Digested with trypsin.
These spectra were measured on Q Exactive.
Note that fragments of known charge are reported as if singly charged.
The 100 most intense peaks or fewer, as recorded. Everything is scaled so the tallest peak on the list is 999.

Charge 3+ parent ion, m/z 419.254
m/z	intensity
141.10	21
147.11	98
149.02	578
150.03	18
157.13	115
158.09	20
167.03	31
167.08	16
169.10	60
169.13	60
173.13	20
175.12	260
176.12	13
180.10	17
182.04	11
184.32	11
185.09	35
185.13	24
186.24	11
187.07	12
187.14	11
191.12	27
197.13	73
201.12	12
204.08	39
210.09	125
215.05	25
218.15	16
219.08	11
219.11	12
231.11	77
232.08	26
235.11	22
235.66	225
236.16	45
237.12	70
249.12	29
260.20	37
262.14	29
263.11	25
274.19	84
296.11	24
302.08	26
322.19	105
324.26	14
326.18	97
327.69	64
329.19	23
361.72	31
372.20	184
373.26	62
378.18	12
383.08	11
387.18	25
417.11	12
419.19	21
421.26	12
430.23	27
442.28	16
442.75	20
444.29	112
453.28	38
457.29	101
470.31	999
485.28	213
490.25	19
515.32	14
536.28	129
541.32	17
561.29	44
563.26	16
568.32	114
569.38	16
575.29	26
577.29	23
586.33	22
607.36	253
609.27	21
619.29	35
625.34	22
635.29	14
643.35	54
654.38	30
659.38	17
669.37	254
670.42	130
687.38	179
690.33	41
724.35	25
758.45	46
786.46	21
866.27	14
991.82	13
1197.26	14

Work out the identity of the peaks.
y1-NH3 158.09, internal-VP-CO 169.13, internal-TV-CO 173.13, y1 175.12, y1 M+1 176.12, internal-VP 197.13, internal-TV 201.12, y4²⁺ 235.66, y4²⁺ M+1 236.16, y2 274.19, b3 372.20, y3 373.26, internal-TNIT 430.23, y4-NH3 453.28, a4 457.29, y4 470.31, b4 485.28, b10²⁺ 541.32, b5-H2O 568.32, y5 569.38, b5 586.33, a6 659.38, b6-H2O 669.37, y6 670.42, b6 687.38

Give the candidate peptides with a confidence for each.
* RTNITTVPVVR (confidence 0.99)